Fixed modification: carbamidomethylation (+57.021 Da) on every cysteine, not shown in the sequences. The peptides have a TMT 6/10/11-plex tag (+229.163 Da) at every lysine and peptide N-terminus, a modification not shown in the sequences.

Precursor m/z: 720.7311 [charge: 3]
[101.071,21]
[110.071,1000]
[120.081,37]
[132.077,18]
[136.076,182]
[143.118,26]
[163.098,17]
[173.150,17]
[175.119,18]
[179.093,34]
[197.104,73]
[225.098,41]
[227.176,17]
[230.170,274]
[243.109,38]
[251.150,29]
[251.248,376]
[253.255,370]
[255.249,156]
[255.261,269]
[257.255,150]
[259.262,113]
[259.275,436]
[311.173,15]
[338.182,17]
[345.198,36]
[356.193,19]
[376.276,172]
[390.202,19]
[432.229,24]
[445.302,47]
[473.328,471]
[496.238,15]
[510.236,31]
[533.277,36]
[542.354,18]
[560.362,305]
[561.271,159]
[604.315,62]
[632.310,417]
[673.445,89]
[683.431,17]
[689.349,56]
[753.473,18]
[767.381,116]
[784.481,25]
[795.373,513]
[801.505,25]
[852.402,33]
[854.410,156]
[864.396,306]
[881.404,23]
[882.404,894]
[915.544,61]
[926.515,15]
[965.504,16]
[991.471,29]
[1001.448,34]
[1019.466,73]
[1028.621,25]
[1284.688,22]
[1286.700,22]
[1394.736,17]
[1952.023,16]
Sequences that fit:
  DSEAYSHLLNQISPK [confident, 99%]
Modified residues: only the fixed ones
Monoisotopic mass: 2159.1628 Da
Explained intensity: 70%
Bond coverage: 13 of 14
Source protein: Plastin-3 (MGAL_10B016256, A0A8B6C763)
Species: Mytilus galloprovincialis
Residues the ladder does not order: none
Assignments:
[101.071,21] (Q immonium)
[110.071,1000] (H immonium)
[120.081,37] (?)
[132.077,18] (?)
[136.076,182] (Y immonium)
[143.118,26] (?)
[163.098,17] (?)
[173.150,17] (?)
[175.119,18] (?)
[179.093,34] (?)
[197.104,73] (int. SH-CO)
[225.098,41] (int. SH)
[227.176,17] (int. LL)
[230.170,274] (tag ion)
[243.109,38] (int. NQ)
[251.150,29] (int. HL)
[251.248,376] (?)
[253.255,370] (?)
[255.249,156] (?)
[255.261,269] (?)
[257.255,150] (?)
[259.262,113] (?)
[259.275,436] (?)
[311.173,15] (?)
[338.182,17] (int. SHL)
[345.198,36] (b1+)
[356.193,19] (int. LNQ)
[376.276,172] (y1+)
[390.202,19] (?)
[432.229,24] (b2+)
[445.302,47] (?)
[473.328,471] (y2+)
[496.238,15] (?)
[510.236,31] (b7++)
[533.277,36] (a3+)
[542.354,18] (y3-H2O+)
[560.362,305] (y3+)
[561.271,159] (b3+)
[604.315,62] (a4+)
[632.310,417] (b4+)
[673.445,89] (y4+)
[683.431,17] (?)
[689.349,56] (?)
[753.473,18] (?)
[767.381,116] (a5+)
[784.481,25] (y5-NH3+)
[795.373,513] (b5+)
[801.505,25] (y5+)
[852.402,33] (?)
[854.410,156] (a6+)
[864.396,306] (b6-H2O+)
[881.404,23] (?)
[882.404,894] (b6+)
[915.544,61] (y6+)
[926.515,15] (?)
[965.504,16] (?)
[991.471,29] (a7+)
[1001.448,34] (b7-H2O+)
[1019.466,73] (b7+)
[1028.621,25] (?)
[1284.688,22] (?)
[1286.700,22] (?)
[1394.736,17] (?)
[1952.023,16] (?)

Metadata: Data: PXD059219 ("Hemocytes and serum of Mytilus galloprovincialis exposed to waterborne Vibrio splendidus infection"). The sample is from Mytilus galloprovincialis. Hemolymph pools centrifuged into hemocytes and serum; urea/thiourea/CHAPS lysis, acetone precipitation, TCEP/IAA, trypsin digestion; TMT-10plex labelling (5 control, 5 infected), high-pH reversed-phase fractionation into 8 fractions; nanoLC-MS/MS on LTQ-Orbitrap Elite. The sample: run type: fraction series; material: hemocytes; tmt mix: 5 control and 5 Vibrio splendidus infected pools; fraction: high pH fraction 6. Digestion of the proteins employed trypsin. MS/MS acquired on LTQ Orbitrap Elite.